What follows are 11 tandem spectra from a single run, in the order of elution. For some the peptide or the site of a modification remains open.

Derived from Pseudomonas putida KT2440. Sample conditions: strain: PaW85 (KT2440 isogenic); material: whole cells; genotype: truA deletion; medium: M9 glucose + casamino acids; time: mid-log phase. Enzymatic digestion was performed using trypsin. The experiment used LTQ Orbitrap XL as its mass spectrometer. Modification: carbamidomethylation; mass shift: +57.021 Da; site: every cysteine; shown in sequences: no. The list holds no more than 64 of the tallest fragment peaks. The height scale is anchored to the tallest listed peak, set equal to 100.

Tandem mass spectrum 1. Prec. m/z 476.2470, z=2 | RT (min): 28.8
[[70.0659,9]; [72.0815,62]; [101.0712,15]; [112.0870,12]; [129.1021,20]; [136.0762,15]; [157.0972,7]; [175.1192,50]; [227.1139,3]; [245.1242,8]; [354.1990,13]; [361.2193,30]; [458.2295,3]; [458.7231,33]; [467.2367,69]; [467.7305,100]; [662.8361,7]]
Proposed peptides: no confident match

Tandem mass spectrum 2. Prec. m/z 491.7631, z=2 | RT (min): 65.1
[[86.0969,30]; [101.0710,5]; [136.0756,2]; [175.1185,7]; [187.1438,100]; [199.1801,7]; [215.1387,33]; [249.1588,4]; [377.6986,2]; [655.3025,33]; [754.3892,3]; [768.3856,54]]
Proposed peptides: {"TIIYSTER": "80%"}
Annotated peaks:
86.0969 imm L/I
136.0756 imm Y
175.1185 y1
187.1438 a2
215.1387 b2
655.3025 y5
768.3856 y6

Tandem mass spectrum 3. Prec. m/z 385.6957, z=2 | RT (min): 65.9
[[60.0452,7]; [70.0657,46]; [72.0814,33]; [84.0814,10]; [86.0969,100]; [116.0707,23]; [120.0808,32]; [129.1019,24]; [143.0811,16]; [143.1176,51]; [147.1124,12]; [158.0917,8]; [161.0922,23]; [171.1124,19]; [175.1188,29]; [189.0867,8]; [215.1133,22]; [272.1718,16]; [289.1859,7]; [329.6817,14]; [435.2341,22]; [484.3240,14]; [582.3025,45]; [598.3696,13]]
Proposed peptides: unknown

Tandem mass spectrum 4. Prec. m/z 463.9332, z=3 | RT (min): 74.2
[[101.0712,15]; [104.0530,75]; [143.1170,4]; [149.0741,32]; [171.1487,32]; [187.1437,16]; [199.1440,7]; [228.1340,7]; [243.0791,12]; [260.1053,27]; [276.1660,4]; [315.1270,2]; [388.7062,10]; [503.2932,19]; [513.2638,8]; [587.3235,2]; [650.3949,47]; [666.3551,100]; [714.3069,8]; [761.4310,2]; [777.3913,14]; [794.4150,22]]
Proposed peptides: none found

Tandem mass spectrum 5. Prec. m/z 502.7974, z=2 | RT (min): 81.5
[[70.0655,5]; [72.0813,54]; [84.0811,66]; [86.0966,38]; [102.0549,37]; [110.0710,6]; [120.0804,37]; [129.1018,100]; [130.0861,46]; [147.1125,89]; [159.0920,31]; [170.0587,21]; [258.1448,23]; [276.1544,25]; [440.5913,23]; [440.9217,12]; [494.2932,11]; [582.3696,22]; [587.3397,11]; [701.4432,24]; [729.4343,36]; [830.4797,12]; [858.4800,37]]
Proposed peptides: no reliable match

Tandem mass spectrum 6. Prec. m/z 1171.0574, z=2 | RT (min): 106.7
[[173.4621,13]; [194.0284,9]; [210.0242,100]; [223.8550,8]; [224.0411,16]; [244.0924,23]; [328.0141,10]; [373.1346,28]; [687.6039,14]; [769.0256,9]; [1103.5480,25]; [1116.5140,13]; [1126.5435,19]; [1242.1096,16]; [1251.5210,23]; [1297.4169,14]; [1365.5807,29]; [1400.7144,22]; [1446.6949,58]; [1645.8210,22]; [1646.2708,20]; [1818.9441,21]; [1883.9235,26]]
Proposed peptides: no reliable match

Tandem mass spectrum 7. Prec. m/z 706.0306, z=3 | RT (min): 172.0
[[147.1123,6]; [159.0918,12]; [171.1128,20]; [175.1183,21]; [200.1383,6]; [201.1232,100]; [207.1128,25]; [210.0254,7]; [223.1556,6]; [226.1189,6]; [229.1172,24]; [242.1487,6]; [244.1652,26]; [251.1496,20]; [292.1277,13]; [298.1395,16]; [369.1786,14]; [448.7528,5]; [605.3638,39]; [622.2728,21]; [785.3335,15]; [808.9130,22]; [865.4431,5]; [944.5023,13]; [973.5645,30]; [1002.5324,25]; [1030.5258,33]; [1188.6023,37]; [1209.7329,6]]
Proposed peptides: {"DLSAISNNIWGNDAQKITR": "90%"}
Annotated peaks:
159.0918 imm W
175.1183 y1
201.1232 a2
229.1172 b2
298.1395 b3-H2O
369.1786 b4-H2O
808.9130 y14(2+)
865.4431 y15(2+)
944.5023 y17(2+)
1002.5324 y9
1188.6023 y10

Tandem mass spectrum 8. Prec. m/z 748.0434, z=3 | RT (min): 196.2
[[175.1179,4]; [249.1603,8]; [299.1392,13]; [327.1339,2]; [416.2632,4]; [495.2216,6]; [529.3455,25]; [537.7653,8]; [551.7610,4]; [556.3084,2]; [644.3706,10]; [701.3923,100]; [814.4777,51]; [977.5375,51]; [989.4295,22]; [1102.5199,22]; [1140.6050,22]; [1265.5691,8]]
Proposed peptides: unassigned

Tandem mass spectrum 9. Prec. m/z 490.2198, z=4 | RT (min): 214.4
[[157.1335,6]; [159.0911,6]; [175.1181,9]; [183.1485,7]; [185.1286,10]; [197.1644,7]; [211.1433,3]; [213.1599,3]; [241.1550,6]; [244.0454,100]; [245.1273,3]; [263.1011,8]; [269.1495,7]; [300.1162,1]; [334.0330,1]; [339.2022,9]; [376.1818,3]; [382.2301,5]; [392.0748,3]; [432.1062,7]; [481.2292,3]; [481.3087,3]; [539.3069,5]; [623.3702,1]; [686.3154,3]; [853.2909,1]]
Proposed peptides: no peptide assigned

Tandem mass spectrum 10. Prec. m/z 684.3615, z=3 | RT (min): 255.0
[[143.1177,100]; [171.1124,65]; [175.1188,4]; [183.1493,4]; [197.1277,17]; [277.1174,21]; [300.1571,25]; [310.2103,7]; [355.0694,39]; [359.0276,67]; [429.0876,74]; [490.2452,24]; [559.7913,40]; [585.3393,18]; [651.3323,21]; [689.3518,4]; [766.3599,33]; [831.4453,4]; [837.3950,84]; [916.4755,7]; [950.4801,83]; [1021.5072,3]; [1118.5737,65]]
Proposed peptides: none found

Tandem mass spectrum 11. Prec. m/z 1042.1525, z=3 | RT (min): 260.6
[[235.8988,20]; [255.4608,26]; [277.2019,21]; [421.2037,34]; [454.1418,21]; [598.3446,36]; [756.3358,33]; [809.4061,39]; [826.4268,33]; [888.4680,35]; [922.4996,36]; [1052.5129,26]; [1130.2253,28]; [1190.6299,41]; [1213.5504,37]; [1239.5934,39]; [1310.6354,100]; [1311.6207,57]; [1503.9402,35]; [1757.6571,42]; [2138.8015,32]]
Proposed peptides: no reliable match